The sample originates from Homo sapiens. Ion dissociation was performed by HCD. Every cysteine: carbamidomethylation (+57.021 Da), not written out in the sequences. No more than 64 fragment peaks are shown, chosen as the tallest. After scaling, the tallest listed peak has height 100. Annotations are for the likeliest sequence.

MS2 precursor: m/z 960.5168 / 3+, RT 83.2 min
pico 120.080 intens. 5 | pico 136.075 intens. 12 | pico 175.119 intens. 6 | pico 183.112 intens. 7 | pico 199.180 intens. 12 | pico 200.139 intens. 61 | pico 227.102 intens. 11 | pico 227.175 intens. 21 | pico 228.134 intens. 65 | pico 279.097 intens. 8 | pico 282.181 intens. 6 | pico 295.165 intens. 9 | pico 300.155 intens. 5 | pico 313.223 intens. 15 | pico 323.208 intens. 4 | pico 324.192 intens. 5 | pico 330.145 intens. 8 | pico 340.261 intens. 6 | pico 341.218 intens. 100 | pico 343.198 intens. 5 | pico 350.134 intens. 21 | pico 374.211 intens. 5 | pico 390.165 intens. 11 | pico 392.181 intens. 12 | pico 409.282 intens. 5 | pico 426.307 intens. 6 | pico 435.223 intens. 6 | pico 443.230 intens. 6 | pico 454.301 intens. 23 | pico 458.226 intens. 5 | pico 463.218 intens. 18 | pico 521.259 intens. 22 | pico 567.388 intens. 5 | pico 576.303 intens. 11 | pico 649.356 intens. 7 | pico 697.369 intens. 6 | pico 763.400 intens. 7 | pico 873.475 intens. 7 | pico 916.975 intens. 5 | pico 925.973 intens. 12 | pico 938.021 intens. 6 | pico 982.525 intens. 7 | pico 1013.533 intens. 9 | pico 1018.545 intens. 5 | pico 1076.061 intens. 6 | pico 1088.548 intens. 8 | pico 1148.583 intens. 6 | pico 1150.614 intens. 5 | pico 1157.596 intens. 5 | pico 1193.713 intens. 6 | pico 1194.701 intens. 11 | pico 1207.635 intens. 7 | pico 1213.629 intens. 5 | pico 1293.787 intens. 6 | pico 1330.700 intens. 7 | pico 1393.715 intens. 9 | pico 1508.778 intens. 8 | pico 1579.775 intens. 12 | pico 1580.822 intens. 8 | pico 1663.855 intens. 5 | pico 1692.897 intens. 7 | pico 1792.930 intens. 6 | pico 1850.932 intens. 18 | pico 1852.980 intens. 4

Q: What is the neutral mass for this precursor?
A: 2878.529 Da, from (m/z − 1.00728) × 3.

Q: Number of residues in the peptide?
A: 26 amino acid residues.

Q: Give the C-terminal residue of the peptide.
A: Leucine or isoleucine (L/I)

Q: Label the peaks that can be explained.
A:
295.165 y2
521.259 y4
649.356 y5
763.400 y6
1013.533 y8
1150.614 y9
1207.635 y10
1393.715 y12
697.369 y12++
1508.778 y13
1579.775 y14
1692.897 y15
1850.932 y17
925.973 y17++
982.525 y18++
1213.629 y22++
228.134 b2
341.218 b3
454.301 b4
567.388 b5
916.975 y17-H2O++
1148.583 y21-NH3++
323.208 b3-H2O
324.192 b3-NH3
200.139 a2
313.223 a3
426.307 a4
199.180 internal LL-CO
227.102 internal PE
227.175 internal LL
279.097 internal YD
300.155 internal DAI
340.261 internal LLI
343.198 internal AIGT
350.134 internal YDA
390.165 internal PEY
392.181 internal LYD
463.218 internal LYDA
136.075 Imm-Y

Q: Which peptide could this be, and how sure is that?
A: NLLILYDAIGTLADSVGHHLNKPEYI
How sure: secure
Competing matches: -

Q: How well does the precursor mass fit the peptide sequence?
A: Calculation gives m/z 960.5149, hence an error of +2.0 ppm.

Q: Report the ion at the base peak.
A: m/z 341.218 is due to b3, that is, the first 3 residues (NLL), charge 1+.